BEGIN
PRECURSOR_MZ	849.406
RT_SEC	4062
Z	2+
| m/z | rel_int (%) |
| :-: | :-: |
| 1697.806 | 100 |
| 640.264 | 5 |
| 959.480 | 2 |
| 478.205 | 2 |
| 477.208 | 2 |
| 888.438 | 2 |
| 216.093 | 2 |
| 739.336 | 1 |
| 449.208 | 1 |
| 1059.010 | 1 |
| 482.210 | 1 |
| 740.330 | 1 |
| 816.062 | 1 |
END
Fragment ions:
477.21 → b4+
640.26 → b5+
739.34 → b6+
888.44 → y8+
959.48 → y9+
1697.81 → precursor+
Likeliest peptide: [-17.0265]-QDIHYVADVAEEVAR, probability 0.90
Mods: cyclisation to pyroglutamate on the N-terminus
Elemental formula: C74H112N20O26
Calculated monoisotopic mass: 1696.8057 Da
Backbone bonds with an ion: 4 of 14
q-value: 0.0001
Neutral mass: 1696.797 Da
Order taken from the database: Q1-H4, D8-R15

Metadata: Peptides were generated by digestion with trypsin.